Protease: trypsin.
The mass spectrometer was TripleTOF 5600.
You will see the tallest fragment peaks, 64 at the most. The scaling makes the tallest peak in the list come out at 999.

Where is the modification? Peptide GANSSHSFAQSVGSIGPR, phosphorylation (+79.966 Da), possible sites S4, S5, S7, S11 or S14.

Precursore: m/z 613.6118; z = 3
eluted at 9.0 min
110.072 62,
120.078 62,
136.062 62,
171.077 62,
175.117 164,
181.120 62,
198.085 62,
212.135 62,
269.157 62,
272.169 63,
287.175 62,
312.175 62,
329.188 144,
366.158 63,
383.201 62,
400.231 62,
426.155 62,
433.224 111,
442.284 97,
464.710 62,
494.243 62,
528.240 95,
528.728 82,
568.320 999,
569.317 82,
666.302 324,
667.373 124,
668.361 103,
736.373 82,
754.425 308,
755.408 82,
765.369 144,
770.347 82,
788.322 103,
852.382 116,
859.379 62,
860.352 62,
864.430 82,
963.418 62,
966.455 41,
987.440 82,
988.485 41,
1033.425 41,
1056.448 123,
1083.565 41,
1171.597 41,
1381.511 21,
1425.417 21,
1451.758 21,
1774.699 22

Answer: S14 (GANSSHSFAQSVGS(ph)IGPR). y6 at 666.302 and y7 at 765.369 will fit S14 but will not fit S11. S14 accounts for y6 at 666.302, y7 at 765.369 and y8 at 852.382, which S7 cannot do. With the modification on S14 there is a fit to y6 at 666.302, y7 at 765.369 and y8 at 852.382; with it on S5 there is not.

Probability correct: 0.99
Labelled peaks:
immonium H: 110.072
immonium F: 120.078
y1: 175.117
y2: 272.169
y3: 329.188
y4: 442.284
b11-H2O++: 528.728
y6-H3PO4: 568.320
y6: 666.302
y8-H3PO4: 754.425
y7: 765.369
b8: 788.322
y8: 852.382
b9: 859.379
y9-NH3: 963.418
b10: 987.440
b11-H2O: 1056.448